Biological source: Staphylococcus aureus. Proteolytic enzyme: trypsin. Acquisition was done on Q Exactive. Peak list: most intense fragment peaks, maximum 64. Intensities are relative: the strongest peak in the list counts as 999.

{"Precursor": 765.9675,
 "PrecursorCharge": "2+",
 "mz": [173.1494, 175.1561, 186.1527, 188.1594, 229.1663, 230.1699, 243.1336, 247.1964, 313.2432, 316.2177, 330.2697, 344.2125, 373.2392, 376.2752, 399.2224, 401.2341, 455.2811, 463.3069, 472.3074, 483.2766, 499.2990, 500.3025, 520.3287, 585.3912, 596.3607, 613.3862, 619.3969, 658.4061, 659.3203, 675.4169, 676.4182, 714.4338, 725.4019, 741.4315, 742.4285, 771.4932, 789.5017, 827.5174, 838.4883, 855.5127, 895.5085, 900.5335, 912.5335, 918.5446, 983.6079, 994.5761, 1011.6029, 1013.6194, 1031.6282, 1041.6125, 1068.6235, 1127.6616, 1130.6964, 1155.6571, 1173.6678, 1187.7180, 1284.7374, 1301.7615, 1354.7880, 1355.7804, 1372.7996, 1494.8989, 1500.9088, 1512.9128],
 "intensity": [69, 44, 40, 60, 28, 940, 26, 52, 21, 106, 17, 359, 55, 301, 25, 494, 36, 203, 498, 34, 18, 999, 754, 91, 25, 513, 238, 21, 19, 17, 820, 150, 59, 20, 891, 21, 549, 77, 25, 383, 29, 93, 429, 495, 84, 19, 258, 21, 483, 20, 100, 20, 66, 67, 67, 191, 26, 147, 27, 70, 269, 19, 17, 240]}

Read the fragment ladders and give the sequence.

With a charge of 2+, the precursor at m/z 765.9675 amounts to 1529.920 Da as a neutral molecule.

From the C-terminus, the y series, with water plus one proton (19.018) as its origin:
y1 376.2752: +357.2574 = K(+229.16)
y2 463.3069: +87.0317 = S
y3 520.3287: +57.0218 = G
y4 619.3969: +99.0682 = V
y5 676.4182: +57.0213 = G
y6 789.5017: +113.0835 = L/I
y7 918.5446: +129.0429 = E
y8 1031.6282: +113.0836 = L/I
y9 1130.6964: +99.0682 = V
y10 1187.7180: +57.0216 = G
From the last y ion to the intact peptide (MH+): 343.21 = N with the terminal +229.16

With a proton (1.007) as the starting point, the b ladder from the N-terminus reads:
b1 344.2125: +343.2052 = N with the terminal +229.16
b2 401.2341: +57.0216 = G
b3 500.3025: +99.0684 = V
b4 613.3862: +113.0837 = L/I
b5 742.4285: +129.0423 = E
b6 855.5127: +113.0842 = L/I
b7 912.5335: +57.0208 = G
b8 1011.6029: +99.0694 = V
b9 1068.6235: +57.0206 = G
b10 1155.6571: +87.0336 = S
Going from the last b ion to the whole peptide (MH+ minus water): 357.26 = K(+229.16)

(+229.16)-NGVIELGVGSK(+229.16) matches; calculated mass 1529.918 Da. Telling L from I takes more than these masses.

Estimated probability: 99%
Peak assignments: y1 at 376.2752 | y2 at 463.3069 | y3 at 520.3287 | y4 at 619.3969 | y5 at 676.4182 | y6 at 789.5017 | y7 at 918.5446 | y8 at 1031.6282 | y9 at 1130.6964 | y10 at 1187.7180 | b1 at 344.2125 | b2 at 401.2341 | b3 at 500.3025 | b4 at 613.3862 | b5 at 742.4285 | b6 at 855.5127 | b7 at 912.5335 | b8 at 1011.6029 | b9 at 1068.6235 | b10 at 1155.6571 | y5-H2O at 658.4061 | y6-H2O at 771.4932 | y7-H2O at 900.5335 | y8-H2O at 1013.6194 | b3-NH3 at 483.2766 | b4-NH3 at 596.3607 | b5-NH3 at 725.4019 | b6-NH3 at 838.4883 | b7-NH3 at 895.5085 | b8-NH3 at 994.5761 | a1 at 316.2177 | a2 at 373.2392 | a3 at 472.3074 | a4 at 585.3912 | a5 at 714.4338 | a6 at 827.5174 | a8 at 983.6079 | a10 at 1127.6616 | IE internal at 243.1336 | GVIE internal at 399.2224 | cleaved tag at 230.1699